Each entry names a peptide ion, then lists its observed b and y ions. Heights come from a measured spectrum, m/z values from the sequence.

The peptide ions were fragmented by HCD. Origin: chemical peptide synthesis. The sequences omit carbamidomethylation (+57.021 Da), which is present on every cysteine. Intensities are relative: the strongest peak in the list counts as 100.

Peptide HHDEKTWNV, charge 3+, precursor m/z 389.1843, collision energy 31
647.29|17 b5
519.19|35 b4
467.71|7 b7++
390.15|36 b3
374.67|12 b6++
324.15|5 b5++
275.13|100 b2
260.10|14 b4++
232.13|4 y2
195.58|9 b3++
138.07|10 b2++
118.09|44 y1

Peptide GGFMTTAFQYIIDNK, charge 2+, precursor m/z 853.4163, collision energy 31
1444.71|9 y12
1313.67|69 y11
1217.57|4 b11
1212.63|65 y10
1111.58|66 y9
1104.48|6 b10
1040.54|80 y8
893.47|29 y7
813.36|4 b8
765.41|41 y6
666.29|7 b7
602.35|32 y5
595.25|4 b6
494.21|14 b5
489.27|78 y4
393.16|11 b4
376.18|68 y3
262.12|100 b3
261.16|49 y2
147.11|11 y1

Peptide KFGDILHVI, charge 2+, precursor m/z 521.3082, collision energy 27
913.51|24 y8
910.51|3 b8
811.45|32 b7
766.45|16 y7
709.42|1 y6
674.39|22 b6
594.40|3 y5
561.30|2 b5
481.31|3 y4
455.76|44 b8++
448.22|3 b4
406.23|100 b7++
368.23|11 y3
276.17|3 b2
231.17|15 y2
132.10|7 y1

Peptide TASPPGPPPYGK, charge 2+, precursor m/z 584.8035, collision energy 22
1022.49|1 b11
996.51|5 y10
965.47|1 b10
909.48|12 y9
812.43|11 y8
715.38|2 y7
705.36|1 b8
658.36|2 y6
608.30|1 b7
561.30|1 y5
534.28|1 y11++
511.25|1 b6
498.76|46 y10++
464.25|1 y4
455.25|100 y9++
454.23|1 b5
406.72|3 y8++
367.20|1 y3
358.19|1 y7++
357.18|1 b4
260.12|8 b3
204.13|1 y2
173.09|7 b2
147.11|1 y1

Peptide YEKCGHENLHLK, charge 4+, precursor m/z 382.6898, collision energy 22
753.43|4 y6
634.78|5 b10++
624.38|5 y5
618.32|1 y10++
566.25|12 b9++
554.27|27 y9++
510.34|3 y4
509.71|18 b8++
474.26|7 y8++
461.22|2 b11+++
455.56|63 y11+++
452.68|1 b7++
445.75|9 y7++
423.52|11 b10+++
412.55|100 y10+++
397.26|10 y3
388.16|6 b6++
377.22|7 y6++
369.85|7 y9+++
340.14|1 b8+++
319.63|1 b5++
316.51|1 y8+++
312.70|1 y5++
297.50|6 y7+++
293.11|17 b2
260.20|15 y2
255.67|2 y4++
199.13|5 y3++
147.11|11 y1